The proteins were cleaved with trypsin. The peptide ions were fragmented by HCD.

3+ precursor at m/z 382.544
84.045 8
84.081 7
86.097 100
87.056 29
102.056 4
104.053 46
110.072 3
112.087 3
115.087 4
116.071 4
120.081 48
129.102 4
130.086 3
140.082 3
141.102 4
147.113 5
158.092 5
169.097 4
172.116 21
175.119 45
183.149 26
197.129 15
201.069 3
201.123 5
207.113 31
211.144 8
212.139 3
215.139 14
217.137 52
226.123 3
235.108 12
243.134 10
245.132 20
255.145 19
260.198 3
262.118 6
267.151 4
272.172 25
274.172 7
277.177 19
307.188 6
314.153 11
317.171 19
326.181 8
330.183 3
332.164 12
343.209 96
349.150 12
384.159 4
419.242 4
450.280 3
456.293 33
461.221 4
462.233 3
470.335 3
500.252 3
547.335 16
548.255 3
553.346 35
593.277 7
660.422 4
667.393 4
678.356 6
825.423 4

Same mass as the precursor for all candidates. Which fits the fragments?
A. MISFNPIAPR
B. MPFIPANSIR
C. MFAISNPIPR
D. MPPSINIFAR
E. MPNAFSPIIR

The answer is A.

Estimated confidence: almost certain
Fragment ions:
- imm L/I, 86.097
- imm N, 87.056
- imm M, 104.053
- imm R-17, 112.087
- imm F, 120.081
- int. AP-28, 141.102
- y1-17, 158.092
- int. AP, 169.097
- y1, 175.119
- int. PI-28, 183.149
- int. IS, 201.123
- int. SF-28, 207.113
- int. PI, 211.144
- a2, 217.137
- int. SF, 235.108
- b2, 245.132
- y2-17, 255.145
- int. FN, 262.118
- y2, 272.172
- y5^2+, 277.177
- b3-18, 314.153
- y3-17, 326.181
- b3, 332.164
- y3, 343.209
- int. SFN, 349.150
- y4, 456.293
- b4-18, 461.221
- int. ISFN, 462.233
- y5, 553.346
- b5, 593.277
- y6, 667.393